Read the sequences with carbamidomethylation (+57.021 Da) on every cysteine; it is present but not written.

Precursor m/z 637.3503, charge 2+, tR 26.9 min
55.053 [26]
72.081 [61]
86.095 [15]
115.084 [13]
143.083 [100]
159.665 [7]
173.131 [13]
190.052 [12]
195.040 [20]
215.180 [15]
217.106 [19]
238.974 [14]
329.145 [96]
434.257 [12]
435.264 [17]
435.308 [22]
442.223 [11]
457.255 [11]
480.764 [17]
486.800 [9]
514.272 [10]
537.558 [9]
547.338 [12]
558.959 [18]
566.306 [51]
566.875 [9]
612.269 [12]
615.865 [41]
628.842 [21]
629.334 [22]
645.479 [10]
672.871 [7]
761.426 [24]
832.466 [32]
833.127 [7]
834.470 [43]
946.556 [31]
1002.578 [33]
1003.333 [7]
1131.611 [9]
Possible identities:
  (carb)-VEGLADVIMKR, fairly confident, 90%
Molecular formula: C54H96N16O17S
Precursor error: +0.0 ppm
Cleavages seen: 7 of 10
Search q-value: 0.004
Precursor neutral mass: 1272.686 Da
Annotated peaks: 72.08 = immonium V, 86.10 = immonium L/I, 143.08 = b1, 329.15 = b3, 434.26 = y3, 442.22 = b4, 547.34 = y4, 566.31 = y10++, 628.84 = precursor-NH3++, 761.43 = y6, 832.47 = y7, 1002.58 = y9, 1131.61 = y10

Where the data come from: Enzymatic digestion was performed using trypsin. Acquired with CID fragmentation.